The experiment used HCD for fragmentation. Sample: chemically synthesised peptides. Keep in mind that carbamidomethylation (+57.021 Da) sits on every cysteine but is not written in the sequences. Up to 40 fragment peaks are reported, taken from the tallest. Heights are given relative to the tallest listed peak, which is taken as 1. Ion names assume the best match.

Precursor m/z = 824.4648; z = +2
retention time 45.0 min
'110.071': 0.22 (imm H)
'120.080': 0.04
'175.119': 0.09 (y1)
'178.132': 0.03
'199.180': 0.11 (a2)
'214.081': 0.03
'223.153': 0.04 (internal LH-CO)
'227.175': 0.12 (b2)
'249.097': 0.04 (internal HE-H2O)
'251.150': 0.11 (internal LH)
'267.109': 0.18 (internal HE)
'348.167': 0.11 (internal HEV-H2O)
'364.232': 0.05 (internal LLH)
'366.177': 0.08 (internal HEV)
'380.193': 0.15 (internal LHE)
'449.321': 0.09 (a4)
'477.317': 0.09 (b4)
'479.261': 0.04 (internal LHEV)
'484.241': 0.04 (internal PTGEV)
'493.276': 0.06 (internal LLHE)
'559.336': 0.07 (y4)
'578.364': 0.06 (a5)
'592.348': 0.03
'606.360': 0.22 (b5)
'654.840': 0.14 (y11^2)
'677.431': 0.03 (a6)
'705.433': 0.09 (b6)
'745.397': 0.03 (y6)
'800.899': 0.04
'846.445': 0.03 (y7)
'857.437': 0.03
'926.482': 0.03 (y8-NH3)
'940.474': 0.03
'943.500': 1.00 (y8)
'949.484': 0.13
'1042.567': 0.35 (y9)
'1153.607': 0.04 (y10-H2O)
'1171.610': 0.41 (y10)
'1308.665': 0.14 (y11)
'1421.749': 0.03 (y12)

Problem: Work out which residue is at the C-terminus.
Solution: R, arginine.

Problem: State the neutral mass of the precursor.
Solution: Applying (m/z − 1.00728) × 2 yields 1646.915 Da.

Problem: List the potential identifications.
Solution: LLLHEVPTGEVWVR
Reliability: high, 99%

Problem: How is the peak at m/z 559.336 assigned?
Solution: Ion: y4. m/z: 559.336. Corresponds to the last 4 residues (VWVR), charge 1+.

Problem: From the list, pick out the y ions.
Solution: y1, y4, y6, y7, y8, y9, y10, y11 and y12.

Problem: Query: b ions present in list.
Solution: b2, b4, b5 and b6.

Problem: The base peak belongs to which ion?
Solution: m/z 943.500 = y8; the last 8 residues (PTGEVWVR), charge 1+.